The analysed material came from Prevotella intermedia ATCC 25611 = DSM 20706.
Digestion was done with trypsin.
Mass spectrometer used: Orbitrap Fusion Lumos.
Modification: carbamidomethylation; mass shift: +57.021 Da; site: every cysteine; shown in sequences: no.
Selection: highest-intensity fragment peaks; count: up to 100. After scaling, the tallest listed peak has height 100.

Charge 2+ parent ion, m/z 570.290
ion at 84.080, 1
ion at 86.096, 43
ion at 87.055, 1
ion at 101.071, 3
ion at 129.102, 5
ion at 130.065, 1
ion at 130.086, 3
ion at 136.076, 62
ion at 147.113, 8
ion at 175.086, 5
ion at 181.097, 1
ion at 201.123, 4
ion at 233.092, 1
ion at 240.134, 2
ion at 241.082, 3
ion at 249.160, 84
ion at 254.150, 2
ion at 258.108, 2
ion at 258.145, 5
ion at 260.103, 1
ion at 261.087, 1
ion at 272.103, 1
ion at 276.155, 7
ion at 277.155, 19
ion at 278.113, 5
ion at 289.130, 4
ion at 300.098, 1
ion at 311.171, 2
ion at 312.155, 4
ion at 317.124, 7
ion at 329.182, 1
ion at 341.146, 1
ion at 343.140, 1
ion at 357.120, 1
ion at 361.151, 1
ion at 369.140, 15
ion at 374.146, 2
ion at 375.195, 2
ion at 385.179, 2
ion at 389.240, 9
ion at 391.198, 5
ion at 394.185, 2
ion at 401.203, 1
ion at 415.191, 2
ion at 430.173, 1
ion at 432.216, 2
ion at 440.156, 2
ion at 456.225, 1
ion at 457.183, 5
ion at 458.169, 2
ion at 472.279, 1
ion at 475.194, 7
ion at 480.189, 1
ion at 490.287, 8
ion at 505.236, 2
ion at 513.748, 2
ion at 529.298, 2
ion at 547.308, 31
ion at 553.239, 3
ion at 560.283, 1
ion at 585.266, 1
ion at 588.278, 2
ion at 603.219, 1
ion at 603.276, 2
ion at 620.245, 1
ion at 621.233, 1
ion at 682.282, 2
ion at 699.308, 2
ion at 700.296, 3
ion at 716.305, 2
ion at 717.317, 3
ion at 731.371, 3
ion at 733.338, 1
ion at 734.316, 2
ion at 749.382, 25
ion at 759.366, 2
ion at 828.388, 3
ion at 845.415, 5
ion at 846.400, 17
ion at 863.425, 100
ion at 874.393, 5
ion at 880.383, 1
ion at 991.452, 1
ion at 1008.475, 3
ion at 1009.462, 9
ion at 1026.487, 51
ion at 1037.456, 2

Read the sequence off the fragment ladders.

Precursor: m/z 570.290; charge: 2+; neutral mass: 1138.565 Da.

y series, C-terminal end first, starting from the mass of water plus a proton (19.018):
y1 147.113: +128.095 = K
y2 276.155: +129.042 = E
y3 389.240: +113.085 = L/I
y4 490.287: +101.047 = T
y5 547.308: +57.021 = G
y? 749.382: +202.074 = a gap consistent with A + M, or D + S
y? 863.425: +114.043 = N
y? 1026.487: +163.062 = Y
Step from the last y ion to MH+: 113.09 = L/I

Start at 1.007 (a proton) and follow the b series from the N-terminus:
b2 277.155: +276.148 = a gap consistent with L/I + Y
b3 391.198: +114.043 = N

Reading, N- to C-terminus: LYN<202.074>GTLEK (unresolved stretches are given as masses). Mass does not tell L from I, so L stands for either.

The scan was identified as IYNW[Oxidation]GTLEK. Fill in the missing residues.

The gap of 202.074 is W[Oxidation], calculated 202.074.
Total: 1138.566 Da calculated, 1138.565 Da from the precursor.

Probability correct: 90%
Fragment ions: 84.080 -> K-NH3 immonium | 86.096 -> L/I immonium | 87.055 -> N immonium | 129.102 -> y1-H2O | 130.086 -> y1-NH3 | 136.076 -> Y immonium | 147.113 -> y1 | 249.160 -> a2 | 258.145 -> y2-H2O | 260.103 -> W[Oxidation]G internal | 276.155 -> y2 | 277.155 -> b2 | 278.113 -> YN internal | 289.130 -> NW[Oxidation]-CO internal | 317.124 -> NW[Oxidation] internal | 343.140 -> W[Oxidation]GT-H2O internal | 361.151 -> W[Oxidation]GT internal | 374.146 -> NW[Oxidation]G internal | 375.195 -> y6²⁺ | 389.240 -> y3 | 391.198 -> b3 | 401.203 -> GTLE internal | 432.216 -> y7²⁺ | 472.279 -> y4-H2O | 475.194 -> NW[Oxidation]GT internal | 480.189 -> YNW[Oxidation] internal | 490.287 -> y4 | 505.236 -> y8-NH3²⁺ | 513.748 -> y8²⁺ | 529.298 -> y5-H2O | 547.308 -> y5 | 731.371 -> y6-H2O | 734.316 -> b6-NH3 | 749.382 -> y6 | 845.415 -> y7-H2O | 863.425 -> y7 | 1008.475 -> y8-H2O | 1009.462 -> y8-NH3 | 1026.487 -> y8